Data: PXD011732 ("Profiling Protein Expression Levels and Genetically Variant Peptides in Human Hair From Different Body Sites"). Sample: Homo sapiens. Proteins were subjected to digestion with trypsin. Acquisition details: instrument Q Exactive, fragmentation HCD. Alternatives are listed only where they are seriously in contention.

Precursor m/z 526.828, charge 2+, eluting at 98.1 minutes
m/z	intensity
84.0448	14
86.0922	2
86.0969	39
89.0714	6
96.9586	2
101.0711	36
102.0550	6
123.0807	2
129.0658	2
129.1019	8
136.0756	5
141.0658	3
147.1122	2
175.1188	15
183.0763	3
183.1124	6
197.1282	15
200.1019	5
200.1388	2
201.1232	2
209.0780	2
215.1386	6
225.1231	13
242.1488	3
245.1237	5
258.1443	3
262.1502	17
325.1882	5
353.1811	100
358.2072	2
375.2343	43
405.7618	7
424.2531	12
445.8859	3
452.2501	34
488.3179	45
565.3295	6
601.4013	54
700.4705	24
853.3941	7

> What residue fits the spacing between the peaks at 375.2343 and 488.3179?
Taking the difference yields 113.0836, in agreement with leucine or isoleucine (L/I), residue mass 113.0841.

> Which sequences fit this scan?
1. [Gln->pyro-Glu]-QLQVLILSR [99%]

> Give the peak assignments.
353.1811 b3, 601.4013 y5, 488.3179 y4, 375.2343 y3, 86.0969 imm L/I, 101.0711 imm Q, 452.2501 b4, 700.4705 y6, 262.1502 y2, 197.1282 a2, 175.1188 y1, 84.0448 a1, 225.1231 b2, 424.2531 a4, 405.7618 y7-H2O++, 565.3295 b5, 183.1124 int LS-H2O, 325.1882 a3, 245.1237 y2-NH3, 242.1488 int LQ, 201.1232 int LS, 358.2072 y3-NH3

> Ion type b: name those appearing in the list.
b2, b3, b4 and b5.